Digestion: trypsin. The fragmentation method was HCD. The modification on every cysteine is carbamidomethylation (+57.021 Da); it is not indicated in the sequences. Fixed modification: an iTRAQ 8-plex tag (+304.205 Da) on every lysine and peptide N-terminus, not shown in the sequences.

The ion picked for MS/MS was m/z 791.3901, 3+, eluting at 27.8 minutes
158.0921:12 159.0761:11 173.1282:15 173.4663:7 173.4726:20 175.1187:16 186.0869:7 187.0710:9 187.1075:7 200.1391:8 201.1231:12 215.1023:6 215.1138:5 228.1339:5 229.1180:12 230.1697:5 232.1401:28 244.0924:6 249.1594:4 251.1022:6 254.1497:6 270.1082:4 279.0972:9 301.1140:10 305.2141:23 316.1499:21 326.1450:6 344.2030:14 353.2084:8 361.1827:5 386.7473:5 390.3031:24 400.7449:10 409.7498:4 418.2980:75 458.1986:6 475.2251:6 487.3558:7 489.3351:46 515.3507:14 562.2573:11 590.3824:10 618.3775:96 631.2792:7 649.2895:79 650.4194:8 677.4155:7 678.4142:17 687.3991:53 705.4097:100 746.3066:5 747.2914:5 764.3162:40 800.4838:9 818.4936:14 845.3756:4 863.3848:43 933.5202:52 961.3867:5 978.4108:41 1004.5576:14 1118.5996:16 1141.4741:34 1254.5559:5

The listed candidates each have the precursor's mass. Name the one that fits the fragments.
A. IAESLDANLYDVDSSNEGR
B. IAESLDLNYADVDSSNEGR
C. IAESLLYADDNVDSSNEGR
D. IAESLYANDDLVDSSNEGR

A, IAESLDANLYDVDSSNEGR. Matches among the b and y ions: 19 for A, 15 for B, 13 for C and 13 for D.

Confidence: 0.99
Fragment assignments: 158.0921 -> y1-NH3; 159.0761 -> int(DA-CO); 173.1282 -> int(SL-CO); 175.1187 -> y1; 186.0869 -> int(AN); 187.0710 -> int(DA); 187.1075 -> int(DV-CO); 200.1391 -> int(NL-CO); 201.1231 -> int(SL); 215.1023 -> int(DV); 215.1138 -> y2-NH3; 228.1339 -> int(NL); 229.1180 -> int(LD); 232.1401 -> y2; 244.0924 -> int(NE); 251.1022 -> int(YD-CO); 279.0972 -> int(YD); 301.1140 -> int(DAN); 305.2141 -> tag ion; 316.1499 -> int(SLD); 361.1827 -> y3; 390.3031 -> a1; 418.2980 -> b1; 458.1986 -> y4-NH3; 475.2251 -> y4; 489.3351 -> b2; 562.2573 -> y5; 590.3824 -> a3; 618.3775 -> b3; 631.2792 -> y6-H2O; 649.2895 -> y6; 677.4155 -> a4; 687.3991 -> b4-H2O; 705.4097 -> b4; 746.3066 -> y7-H2O; 747.2914 -> y7-NH3; 764.3162 -> y7; 800.4838 -> b5-H2O; 818.4936 -> b5; 845.3756 -> y8-H2O; 863.3848 -> y8; 933.5202 -> b6; 961.3867 -> y9-NH3; 978.4108 -> y9; 1004.5576 -> b7; 1118.5996 -> b8; 1141.4741 -> y10; 1254.5559 -> y11